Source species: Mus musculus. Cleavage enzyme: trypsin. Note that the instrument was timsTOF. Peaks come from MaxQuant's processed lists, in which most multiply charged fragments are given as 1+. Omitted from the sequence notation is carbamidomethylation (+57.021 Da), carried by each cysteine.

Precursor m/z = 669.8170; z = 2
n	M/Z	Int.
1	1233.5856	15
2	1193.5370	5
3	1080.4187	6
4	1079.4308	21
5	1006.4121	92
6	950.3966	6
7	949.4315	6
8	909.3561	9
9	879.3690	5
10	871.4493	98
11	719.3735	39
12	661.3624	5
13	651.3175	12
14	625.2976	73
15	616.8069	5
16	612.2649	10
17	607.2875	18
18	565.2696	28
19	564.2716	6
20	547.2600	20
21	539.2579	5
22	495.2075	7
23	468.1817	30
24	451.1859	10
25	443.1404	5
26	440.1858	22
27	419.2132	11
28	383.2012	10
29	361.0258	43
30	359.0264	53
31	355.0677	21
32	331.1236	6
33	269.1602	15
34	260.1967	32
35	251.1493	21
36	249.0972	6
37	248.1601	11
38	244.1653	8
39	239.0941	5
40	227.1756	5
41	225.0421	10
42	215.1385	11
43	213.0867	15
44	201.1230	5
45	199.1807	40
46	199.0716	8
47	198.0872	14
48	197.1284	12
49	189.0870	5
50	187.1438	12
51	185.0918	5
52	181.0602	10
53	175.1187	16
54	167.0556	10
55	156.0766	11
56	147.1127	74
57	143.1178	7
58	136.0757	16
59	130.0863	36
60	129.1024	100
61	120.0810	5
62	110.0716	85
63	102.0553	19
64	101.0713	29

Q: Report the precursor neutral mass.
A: With 1.00728 as the proton mass, (m/z − 1.00728) × 2 = 1337.619 Da.

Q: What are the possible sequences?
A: SDQHPENAAEIK
Match confidence: 99%
Other possibilities: none

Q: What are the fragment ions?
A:
y1-18: 129.1024
y8: 871.4493
imm H: 110.0716
y1: 147.1127
y1-17: 130.0863
y2: 260.1967
b4: 468.1817
imm Q: 101.0713
b8^2+: 440.1858
b10: 1079.4308
imm E: 102.0553
y11-18: 1233.5856
int(PENAAE): 612.2649
b9: 950.3966
b3: 331.1236
b8: 879.3690

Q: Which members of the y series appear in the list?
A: y1, y2 and y8.

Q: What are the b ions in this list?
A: b3, b4, b8, b9 and b10.

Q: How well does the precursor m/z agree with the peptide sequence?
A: m/z calculated: 669.8179. Resulting error: -1.3 ppm.